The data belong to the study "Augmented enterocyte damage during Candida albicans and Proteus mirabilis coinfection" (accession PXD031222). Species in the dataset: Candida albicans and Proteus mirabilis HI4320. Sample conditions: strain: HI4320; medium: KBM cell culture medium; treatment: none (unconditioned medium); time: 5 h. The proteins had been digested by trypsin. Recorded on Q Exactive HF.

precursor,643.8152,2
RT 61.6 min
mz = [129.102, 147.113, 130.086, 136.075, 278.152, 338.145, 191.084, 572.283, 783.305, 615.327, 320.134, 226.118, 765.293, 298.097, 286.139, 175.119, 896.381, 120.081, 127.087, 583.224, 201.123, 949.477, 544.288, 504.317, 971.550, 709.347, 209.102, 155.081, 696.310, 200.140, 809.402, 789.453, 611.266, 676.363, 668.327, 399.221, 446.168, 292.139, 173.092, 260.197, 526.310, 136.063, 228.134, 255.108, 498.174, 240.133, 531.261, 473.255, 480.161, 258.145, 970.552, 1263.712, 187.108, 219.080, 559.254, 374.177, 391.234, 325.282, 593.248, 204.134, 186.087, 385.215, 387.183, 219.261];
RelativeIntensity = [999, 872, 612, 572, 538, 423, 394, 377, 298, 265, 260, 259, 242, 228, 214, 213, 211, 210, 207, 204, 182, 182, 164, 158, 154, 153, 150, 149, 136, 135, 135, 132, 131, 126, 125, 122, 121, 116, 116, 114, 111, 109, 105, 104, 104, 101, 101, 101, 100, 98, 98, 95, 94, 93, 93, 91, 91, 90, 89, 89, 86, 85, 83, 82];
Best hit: EAHC(+57.02)IGDLLMK, near certain
Modifications: carbamidomethylation on C4; Formula: C54H91N15O17S2; Precursor mass error: -0.0 ppm; Intensity explained: 48%; Taxon: Proteus mirabilis; Observed mass: 1285.616 Da
Ions assigned:
  129.102 y1-H2O
  130.086 y1-NH3
  147.113 y1
  173.092 a2
  278.152 y2
  286.139 int IGD
  320.134 b3-H2O
  338.145 b3
  391.234 y3
  399.221 int IGDL
  446.168 int C(+57.02)IGD
  480.161 b4-H2O
  498.174 b4
  504.317 y4
  593.248 b5-H2O
  611.266 b5
  676.363 y6
  765.293 b7-H2O
  783.305 b7
  789.453 y7
  896.381 b8
  949.477 y8